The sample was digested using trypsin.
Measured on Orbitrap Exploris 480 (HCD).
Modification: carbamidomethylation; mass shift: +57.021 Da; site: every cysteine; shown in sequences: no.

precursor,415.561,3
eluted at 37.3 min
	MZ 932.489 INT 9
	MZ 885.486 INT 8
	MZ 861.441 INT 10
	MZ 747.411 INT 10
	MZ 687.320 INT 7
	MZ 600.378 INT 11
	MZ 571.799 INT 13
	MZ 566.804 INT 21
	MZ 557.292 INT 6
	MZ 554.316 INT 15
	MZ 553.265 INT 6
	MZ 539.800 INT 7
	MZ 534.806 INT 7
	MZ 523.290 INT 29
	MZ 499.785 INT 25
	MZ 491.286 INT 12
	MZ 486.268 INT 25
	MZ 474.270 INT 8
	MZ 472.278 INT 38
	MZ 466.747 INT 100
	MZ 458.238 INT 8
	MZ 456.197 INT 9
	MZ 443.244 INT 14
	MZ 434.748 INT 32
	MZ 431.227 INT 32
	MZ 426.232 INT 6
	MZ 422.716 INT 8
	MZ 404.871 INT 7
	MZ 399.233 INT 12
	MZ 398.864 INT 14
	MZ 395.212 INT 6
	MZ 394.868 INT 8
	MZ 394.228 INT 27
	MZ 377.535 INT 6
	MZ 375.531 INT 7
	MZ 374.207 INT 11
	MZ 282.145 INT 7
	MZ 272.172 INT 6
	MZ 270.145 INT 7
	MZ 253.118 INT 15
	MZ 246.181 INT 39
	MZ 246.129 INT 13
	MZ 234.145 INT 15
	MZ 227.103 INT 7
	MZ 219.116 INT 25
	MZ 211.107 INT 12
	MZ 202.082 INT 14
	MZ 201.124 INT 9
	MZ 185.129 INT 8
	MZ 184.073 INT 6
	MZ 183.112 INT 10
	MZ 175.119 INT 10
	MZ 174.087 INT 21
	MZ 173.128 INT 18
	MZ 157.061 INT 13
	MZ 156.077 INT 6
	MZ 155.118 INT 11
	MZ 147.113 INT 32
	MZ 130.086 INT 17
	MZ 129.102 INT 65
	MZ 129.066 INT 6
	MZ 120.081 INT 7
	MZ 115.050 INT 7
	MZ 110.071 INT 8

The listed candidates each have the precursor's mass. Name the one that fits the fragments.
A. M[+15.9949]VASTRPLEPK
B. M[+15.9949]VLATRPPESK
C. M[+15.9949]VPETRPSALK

M[+15.9949]VLATRPPESK, listed as B.

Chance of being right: 99%
Ions assigned:
147.113	y1 +K
234.145	y2 +S
557.292	y5 +PPE
885.486	y8 +ATR
443.244	y8(2+)
499.785	y9(2+) +L
431.227	b4
129.102	y1-18
130.086	y1-17
270.145	y5-18(2+)
183.112	b2-64
219.116	a2
394.228	precursor-64(3+)